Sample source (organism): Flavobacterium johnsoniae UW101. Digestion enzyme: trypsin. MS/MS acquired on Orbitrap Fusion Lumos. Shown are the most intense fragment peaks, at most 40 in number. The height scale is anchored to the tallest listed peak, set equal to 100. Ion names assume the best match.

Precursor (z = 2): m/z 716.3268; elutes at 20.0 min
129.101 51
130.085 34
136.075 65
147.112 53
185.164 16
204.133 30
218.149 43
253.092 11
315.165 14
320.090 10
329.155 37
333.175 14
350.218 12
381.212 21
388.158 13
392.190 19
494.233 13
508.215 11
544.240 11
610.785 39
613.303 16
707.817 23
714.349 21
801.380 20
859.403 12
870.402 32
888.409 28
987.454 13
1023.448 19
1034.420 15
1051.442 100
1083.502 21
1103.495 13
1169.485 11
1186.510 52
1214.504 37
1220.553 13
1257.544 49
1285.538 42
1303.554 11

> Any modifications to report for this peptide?
Affirmative: dioxidation on M10.

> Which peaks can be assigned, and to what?
129.101 y1-H2O+; 130.085 y1-NH3+; 136.075 Y immonium; 147.112 y1+; 218.149 y2+; 329.155 b3+; 381.212 y3+; 392.190 b8-H2O++; 544.240 y4+; 613.303 b6+; 707.817 precursor-NH3++; 714.349 b7+; 801.380 b8+; 870.402 b9-H2O+; 888.409 b9+; 1023.448 a10+; 1034.420 b10-NH3+; 1051.442 b10+; 1103.495 y10+; 1186.510 a11+; 1214.504 b11+; 1257.544 y12-H2O+; 1285.538 b12+

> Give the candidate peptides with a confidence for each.
1. RGDIGNTSSM[Dioxidation]YAK 0.90

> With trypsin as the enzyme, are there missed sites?
Missed cleavage count: 1; located after R1.

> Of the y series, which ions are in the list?
y1, y2, y3, y4 and y10.

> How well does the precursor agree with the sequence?
Compared with the calculated m/z (716.3303), the error amounts to -4.8 ppm.

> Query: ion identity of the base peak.
For m/z 1051.442, the assignment is b10+: the first 10 residues (RGDIGNTSSM), charge 1+.